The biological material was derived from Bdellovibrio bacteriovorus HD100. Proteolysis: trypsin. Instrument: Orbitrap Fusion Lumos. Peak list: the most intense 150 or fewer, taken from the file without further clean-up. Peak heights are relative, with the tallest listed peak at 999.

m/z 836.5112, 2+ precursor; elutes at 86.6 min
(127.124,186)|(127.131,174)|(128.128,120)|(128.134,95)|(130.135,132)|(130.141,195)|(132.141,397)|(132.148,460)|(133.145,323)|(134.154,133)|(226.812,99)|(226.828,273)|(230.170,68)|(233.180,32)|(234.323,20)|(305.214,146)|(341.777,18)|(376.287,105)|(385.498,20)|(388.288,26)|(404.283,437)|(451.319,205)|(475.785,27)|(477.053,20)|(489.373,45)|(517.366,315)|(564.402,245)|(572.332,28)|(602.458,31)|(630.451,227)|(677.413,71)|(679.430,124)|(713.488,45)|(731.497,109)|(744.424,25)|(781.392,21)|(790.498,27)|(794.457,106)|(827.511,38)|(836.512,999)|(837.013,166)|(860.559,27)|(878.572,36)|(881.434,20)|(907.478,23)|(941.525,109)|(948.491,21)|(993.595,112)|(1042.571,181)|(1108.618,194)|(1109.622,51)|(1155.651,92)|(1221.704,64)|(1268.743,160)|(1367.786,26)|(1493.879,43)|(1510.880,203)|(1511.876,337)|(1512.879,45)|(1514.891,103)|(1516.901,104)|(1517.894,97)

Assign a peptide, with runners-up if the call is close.
* (tmtpro)-VILTFDDLK(tmtpro) 99%

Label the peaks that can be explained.
836.51 prec(2+); 132.15 reporter; 404.28 b1; 132.14 reporter; 133.15 reporter; 517.37 b2; 564.40 y2; 630.45 b3; 451.32 y1; 130.14 reporter; 1108.62 b7; 127.12 reporter; 1042.57 y6; 127.13 reporter; 837.01 prec(2+) isotope; 1268.74 y8; 305.21 whole tag; 134.15 reporter; 130.14 reporter; 679.43 y3; 128.13 reporter; 993.60 b6; 941.53 y5; 731.50 b4; 794.46 y4; 376.29 a1; 128.13 reporter; 1155.65 y7; 1221.70 b8; 1109.62 b7 isotope; 489.37 a2; 713.49 b4-H2O; 827.51 prec-H2O(2+); 878.57 b5; 602.46 a3; 860.56 b5-H2O

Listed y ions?
y1, y2, y3, y4, y5, y6, y7 and y8.

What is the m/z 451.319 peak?
The peak at m/z 451.319 is assigned to y1, which represents the last residue (K), charge 1+.

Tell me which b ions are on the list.
b1, b2, b3, b4, b5, b6, b7 and b8.